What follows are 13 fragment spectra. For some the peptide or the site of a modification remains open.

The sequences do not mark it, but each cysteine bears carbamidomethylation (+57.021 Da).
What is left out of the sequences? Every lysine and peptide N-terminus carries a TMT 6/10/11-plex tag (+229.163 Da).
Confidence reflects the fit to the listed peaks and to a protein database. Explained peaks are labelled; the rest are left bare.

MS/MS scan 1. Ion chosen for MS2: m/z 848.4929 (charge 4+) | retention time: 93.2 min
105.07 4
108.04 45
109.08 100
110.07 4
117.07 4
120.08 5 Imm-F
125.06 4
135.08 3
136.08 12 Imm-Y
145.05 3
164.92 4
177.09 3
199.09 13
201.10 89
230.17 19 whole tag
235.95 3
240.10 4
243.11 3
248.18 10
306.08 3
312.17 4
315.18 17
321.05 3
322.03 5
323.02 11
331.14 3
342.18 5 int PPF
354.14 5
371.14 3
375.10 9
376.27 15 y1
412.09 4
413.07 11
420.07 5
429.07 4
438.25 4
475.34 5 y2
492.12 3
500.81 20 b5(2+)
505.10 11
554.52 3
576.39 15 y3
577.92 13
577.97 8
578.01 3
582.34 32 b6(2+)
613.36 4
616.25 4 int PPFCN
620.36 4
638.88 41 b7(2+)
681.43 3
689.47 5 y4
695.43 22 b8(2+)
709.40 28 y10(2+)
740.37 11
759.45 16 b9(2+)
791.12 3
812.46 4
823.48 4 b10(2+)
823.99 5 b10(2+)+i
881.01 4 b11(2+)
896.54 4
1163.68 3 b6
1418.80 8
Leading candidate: KDQVAYLIQQN(+0.98)VIPPFCNLLTVK at M+1 [possible, 40%]; else KDQVAYLIQQNVIPPFCNLLTVK at M+2 [possible, 40%]; else KDQVAYLIQQ(+0.98)NVIPPFCNLLTVK at M+1 [unlikely, 5%]
Either deamidation, or the instrument picked a heavier isotope.
Protein: Importin subunit alpha-3 (Kpna4, O35343)

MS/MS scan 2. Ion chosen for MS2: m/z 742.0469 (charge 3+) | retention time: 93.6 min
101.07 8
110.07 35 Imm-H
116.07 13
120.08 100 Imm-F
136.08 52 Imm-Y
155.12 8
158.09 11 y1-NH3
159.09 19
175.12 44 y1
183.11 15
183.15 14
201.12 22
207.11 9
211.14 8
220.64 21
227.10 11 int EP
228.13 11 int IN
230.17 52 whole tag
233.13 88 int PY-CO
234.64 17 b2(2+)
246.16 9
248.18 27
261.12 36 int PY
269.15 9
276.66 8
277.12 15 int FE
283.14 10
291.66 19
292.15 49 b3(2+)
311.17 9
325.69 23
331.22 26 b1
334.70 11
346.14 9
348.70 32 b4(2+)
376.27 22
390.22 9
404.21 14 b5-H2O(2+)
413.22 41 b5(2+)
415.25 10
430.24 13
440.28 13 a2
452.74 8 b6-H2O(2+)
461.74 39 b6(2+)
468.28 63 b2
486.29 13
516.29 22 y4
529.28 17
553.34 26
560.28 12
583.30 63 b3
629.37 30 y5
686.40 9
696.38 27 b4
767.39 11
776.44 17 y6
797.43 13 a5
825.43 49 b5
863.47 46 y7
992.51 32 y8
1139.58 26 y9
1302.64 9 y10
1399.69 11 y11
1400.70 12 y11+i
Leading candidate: THN(+0.98)LEPYFESFINNLR [confident, 99%]
PTMs: deamidation on N3
Theoretical neutral mass: 2223.1163 Da
Precursor error: +1.1 ppm
Protein: Keratin, type II cytoskeletal 1 (KRT1, P04264)

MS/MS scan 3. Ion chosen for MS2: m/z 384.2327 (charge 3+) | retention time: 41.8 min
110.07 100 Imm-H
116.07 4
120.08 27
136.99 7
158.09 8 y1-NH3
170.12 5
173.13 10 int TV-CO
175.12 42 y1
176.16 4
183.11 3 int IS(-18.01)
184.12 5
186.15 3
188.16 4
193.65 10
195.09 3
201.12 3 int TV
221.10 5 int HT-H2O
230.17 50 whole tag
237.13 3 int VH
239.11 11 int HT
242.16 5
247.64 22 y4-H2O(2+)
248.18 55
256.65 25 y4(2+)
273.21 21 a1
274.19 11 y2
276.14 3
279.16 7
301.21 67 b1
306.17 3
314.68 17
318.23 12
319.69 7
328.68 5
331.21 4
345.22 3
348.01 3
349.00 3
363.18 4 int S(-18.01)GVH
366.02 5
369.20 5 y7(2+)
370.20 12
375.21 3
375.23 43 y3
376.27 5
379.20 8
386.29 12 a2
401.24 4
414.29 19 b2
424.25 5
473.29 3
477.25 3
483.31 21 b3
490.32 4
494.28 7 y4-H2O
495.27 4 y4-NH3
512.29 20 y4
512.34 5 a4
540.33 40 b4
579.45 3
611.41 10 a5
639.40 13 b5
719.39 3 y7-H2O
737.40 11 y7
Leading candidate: AIS(-18.01)GVHTVR [probable, 90%]
PTMs: dehydration on S3
Theoretical neutral mass: 1149.6821 Da
Precursor error: -5.1 ppm

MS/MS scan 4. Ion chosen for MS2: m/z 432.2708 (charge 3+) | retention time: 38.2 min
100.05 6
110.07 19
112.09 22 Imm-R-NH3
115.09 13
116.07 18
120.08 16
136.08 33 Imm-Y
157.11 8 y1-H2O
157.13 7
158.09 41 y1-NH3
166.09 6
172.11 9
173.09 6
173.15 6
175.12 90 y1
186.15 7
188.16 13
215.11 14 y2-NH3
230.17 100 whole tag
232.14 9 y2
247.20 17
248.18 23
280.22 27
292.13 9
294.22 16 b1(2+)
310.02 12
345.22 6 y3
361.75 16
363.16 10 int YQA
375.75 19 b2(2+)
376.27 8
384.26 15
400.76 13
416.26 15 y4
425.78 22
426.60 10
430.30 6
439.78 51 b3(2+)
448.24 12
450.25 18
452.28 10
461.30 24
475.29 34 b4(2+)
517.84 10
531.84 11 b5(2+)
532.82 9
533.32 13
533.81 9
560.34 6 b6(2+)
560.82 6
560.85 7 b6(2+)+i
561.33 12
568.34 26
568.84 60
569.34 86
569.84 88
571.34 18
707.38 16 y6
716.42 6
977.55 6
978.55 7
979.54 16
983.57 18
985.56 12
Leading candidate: KYQALGR at M+1 [confident, 99%]
PTMs: only the fixed ones
Theoretical neutral mass: 1292.7971 Da
Protein: TCF3 fusion partner homolog (Tfpt, Q3U1J1)

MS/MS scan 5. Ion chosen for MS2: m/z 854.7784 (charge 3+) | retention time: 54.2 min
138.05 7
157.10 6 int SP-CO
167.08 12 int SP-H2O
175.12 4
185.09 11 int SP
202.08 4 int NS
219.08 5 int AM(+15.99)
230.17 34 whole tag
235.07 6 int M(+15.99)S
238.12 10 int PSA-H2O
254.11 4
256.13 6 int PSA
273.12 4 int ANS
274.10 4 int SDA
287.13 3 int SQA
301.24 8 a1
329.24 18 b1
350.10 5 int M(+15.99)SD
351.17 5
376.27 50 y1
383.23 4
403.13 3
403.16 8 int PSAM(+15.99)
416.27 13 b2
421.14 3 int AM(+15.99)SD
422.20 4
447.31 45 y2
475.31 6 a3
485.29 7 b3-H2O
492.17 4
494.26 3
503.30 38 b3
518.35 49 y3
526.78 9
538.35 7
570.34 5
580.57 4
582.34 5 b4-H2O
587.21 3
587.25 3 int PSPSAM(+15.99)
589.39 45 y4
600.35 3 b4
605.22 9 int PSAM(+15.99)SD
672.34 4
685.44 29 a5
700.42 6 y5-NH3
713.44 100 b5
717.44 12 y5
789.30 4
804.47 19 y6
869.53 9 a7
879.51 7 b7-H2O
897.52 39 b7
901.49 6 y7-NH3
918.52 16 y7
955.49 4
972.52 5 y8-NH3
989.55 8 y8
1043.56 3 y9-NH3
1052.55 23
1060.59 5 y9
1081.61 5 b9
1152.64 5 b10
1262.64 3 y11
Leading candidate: VSSPLPSPSAM(+15.99)SDAANSQAAAK at M+1 [confident, 99%]
PTMs: oxidation on M11
Theoretical neutral mass: 2560.3209 Da
Protein: Transcriptional repressor p66-beta (Gatad2b, Q8VHR5)

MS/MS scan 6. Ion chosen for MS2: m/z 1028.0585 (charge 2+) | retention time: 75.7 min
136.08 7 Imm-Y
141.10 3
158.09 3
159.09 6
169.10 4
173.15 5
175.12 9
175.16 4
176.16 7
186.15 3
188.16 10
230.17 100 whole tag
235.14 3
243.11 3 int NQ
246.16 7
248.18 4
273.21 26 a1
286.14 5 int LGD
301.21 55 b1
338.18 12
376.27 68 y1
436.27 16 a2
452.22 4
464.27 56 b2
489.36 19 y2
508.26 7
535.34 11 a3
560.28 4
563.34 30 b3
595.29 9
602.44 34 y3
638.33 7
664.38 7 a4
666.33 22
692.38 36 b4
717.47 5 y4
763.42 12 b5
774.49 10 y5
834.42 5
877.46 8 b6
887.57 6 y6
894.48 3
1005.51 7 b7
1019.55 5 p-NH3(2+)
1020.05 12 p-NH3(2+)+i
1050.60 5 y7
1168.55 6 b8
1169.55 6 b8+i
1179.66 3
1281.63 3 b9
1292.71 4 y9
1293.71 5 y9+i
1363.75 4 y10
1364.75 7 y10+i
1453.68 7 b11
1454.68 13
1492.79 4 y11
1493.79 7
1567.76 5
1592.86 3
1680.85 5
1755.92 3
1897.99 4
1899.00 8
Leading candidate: AYVEANQM(+31.99)LGDLIK [probable, 90%]
PTMs: dioxidation on M8
Theoretical neutral mass: 2054.1124 Da
Precursor error: -4.8 ppm

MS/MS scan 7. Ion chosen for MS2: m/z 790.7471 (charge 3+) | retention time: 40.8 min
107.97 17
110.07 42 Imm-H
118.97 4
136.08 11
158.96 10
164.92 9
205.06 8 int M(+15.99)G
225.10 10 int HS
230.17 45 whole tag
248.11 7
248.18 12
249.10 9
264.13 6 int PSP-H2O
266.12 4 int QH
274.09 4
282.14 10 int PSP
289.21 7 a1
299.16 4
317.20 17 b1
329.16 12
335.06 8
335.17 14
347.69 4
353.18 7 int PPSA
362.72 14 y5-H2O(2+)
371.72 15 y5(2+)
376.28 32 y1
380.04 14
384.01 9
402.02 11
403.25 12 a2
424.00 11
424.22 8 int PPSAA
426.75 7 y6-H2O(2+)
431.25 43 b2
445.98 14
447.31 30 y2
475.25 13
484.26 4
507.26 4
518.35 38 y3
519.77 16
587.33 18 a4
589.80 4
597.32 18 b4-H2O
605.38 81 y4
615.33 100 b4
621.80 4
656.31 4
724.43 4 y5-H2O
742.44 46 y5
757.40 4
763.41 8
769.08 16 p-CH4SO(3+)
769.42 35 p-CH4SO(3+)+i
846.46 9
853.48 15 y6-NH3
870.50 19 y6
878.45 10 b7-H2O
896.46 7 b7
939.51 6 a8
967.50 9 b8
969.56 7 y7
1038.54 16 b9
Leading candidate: SNPSPPSAAM(+15.99)GSAVQHSAAK at M+1 [confident, 99%]
PTMs: oxidation on M10
Theoretical neutral mass: 2368.2211 Da
Protein: Nuclear pore complex protein Nup214 (Nup214, Q80U93)

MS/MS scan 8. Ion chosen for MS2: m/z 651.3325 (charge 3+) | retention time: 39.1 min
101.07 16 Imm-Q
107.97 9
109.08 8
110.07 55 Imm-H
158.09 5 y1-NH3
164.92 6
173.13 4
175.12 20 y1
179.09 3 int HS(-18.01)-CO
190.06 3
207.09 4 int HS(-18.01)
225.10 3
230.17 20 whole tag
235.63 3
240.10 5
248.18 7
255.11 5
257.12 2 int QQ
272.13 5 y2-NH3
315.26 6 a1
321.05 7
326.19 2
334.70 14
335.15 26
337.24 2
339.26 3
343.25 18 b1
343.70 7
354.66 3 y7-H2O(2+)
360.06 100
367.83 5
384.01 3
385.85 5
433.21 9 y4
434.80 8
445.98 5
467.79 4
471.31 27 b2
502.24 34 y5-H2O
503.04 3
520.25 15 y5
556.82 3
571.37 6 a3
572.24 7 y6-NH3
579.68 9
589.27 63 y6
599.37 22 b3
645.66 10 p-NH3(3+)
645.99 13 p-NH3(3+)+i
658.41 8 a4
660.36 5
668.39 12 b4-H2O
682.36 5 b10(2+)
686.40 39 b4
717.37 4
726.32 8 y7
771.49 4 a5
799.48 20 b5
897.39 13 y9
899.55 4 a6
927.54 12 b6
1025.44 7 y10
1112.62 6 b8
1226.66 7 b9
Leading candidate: LQQSLQQGNHS(-18.01)SGSNR [possible, 50%]; else LQQSLQQGNHSS(-18.01)GSNR [unlikely, 35%]
Same sequence; the site is what is uncertain.
Protein: Myb-binding protein 1A (Mybbp1a, Q7TPV4)

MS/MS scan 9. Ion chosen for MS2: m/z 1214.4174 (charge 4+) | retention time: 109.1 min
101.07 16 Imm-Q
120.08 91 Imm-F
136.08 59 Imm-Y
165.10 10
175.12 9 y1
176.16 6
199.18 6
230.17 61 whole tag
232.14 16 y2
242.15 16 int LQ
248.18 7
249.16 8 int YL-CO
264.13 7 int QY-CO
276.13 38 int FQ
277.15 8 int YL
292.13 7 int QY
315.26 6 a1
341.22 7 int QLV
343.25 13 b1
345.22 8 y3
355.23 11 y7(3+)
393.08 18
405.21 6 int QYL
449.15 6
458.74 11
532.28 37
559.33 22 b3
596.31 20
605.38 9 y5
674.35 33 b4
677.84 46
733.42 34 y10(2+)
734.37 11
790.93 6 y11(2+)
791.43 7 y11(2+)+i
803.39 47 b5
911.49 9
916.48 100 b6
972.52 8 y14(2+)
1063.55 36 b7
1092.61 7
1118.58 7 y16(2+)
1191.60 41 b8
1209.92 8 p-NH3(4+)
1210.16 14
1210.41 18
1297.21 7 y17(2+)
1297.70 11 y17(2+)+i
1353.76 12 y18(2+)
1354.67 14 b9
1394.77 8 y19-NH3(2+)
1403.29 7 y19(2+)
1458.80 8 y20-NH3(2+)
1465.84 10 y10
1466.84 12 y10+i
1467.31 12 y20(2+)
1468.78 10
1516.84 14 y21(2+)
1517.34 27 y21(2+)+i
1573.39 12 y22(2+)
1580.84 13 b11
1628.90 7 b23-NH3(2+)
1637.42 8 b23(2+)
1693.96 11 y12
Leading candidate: LTDDELFQYLLQLVQVLKYESYLDCELTKFLLGR at M+1 [confident, 98%]
PTMs: only the fixed ones
Theoretical neutral mass: 4852.6585 Da

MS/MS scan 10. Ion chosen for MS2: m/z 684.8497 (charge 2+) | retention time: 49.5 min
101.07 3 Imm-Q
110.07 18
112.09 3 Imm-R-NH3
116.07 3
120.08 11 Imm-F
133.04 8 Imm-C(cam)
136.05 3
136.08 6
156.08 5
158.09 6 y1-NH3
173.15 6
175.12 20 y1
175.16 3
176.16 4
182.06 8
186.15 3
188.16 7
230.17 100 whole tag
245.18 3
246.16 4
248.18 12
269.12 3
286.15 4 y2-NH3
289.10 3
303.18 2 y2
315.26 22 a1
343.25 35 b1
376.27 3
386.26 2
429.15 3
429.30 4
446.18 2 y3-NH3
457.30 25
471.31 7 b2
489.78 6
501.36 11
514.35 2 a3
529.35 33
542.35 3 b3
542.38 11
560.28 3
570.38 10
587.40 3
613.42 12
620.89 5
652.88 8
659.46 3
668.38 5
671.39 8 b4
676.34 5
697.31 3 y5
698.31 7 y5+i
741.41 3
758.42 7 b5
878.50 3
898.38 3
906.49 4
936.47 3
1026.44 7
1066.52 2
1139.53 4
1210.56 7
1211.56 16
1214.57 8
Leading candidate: LQAESFCQR at M+1 [confident, 99%]
PTMs: only the fixed ones
Theoretical neutral mass: 1366.6866 Da

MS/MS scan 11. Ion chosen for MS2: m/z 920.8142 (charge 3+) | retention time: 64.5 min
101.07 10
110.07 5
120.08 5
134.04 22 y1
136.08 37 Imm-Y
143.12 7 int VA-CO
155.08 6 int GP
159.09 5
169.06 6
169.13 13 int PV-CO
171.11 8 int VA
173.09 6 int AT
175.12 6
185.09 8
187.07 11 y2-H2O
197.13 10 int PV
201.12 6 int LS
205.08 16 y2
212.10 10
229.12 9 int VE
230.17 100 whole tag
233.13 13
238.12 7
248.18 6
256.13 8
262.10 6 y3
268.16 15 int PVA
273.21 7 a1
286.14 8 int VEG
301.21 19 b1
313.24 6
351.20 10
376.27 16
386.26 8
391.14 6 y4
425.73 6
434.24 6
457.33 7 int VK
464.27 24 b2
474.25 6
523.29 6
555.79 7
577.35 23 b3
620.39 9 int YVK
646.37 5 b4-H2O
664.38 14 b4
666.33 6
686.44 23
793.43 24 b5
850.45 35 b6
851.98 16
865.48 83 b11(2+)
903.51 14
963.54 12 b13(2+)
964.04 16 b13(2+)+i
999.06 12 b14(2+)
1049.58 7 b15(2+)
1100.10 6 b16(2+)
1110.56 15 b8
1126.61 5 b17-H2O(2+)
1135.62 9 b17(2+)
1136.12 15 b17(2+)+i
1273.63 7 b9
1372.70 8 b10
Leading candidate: AYLSEGPYYVKPVATTAVEGAD at M+1 [confident, 99%]
PTMs: only the fixed ones
Theoretical neutral mass: 2758.4471 Da
Protein: 26S proteasome non-ATPase regulatory subunit 5 (Psmd5, Q8BJY1)

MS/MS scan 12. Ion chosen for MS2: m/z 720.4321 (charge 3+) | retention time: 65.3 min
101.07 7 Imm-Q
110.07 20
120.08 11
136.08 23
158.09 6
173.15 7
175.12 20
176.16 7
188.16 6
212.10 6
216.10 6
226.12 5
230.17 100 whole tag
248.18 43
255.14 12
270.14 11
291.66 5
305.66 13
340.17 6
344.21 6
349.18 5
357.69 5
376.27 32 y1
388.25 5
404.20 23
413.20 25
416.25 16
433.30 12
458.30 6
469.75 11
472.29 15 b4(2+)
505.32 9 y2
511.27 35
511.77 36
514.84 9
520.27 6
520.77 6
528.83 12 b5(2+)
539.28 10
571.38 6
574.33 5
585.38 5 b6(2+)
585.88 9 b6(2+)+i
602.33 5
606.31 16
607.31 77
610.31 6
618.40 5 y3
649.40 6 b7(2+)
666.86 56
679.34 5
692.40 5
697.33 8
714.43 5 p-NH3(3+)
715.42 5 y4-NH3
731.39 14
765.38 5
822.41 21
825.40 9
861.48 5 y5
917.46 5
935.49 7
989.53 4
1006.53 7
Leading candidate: MKPQLLQENLEK at M+1 [probable, 90%]
PTMs: only the fixed ones
Theoretical neutral mass: 2157.2800 Da
Protein: Dedicator of cytokinesis protein 2 (Dock2, Q8C3J5)

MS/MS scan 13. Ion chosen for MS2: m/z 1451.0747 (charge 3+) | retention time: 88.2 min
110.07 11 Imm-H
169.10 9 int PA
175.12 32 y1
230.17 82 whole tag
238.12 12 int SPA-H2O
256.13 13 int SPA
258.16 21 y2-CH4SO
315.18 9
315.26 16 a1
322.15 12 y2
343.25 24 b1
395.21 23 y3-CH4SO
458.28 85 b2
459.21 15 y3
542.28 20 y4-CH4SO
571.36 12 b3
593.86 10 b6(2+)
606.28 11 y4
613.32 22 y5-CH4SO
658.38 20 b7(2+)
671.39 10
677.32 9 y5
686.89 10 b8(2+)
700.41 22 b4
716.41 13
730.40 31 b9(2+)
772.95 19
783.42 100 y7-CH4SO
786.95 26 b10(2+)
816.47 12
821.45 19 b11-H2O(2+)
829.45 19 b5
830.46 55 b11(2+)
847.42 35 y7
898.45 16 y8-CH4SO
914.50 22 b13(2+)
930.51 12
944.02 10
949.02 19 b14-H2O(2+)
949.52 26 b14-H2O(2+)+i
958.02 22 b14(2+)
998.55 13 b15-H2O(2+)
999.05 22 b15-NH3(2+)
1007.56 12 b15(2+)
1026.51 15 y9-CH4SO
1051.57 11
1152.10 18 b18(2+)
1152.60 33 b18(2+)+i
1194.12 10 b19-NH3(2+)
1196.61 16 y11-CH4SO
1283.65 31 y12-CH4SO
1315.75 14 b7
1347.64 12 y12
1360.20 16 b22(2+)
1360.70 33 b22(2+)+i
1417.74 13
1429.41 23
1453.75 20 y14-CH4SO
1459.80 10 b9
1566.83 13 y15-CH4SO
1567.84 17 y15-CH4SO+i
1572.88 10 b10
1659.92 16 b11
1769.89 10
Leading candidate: LDLEEKEGSLSPASVSSDTLSDLGISGLQDGLAFHM(+15.99)R at M+2 [confident, 98%]
PTMs: oxidation on M36
Theoretical neutral mass: 4348.2150 Da
Protein: Acetyl-CoA carboxylase 1 (Acaca, Q5SWU9)

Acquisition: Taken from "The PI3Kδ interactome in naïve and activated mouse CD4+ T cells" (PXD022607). Sample origin: Mus musculus. Sample details: material: CD4+ T cell blasts; extract: streptavidin affinity purification; mixed: p110δ-AviTag vs control pull-down, unstimulated vs TCR-stimulated. The digest was prepared with trypsin. Run on Q Exactive Plus, fragmented with HCD.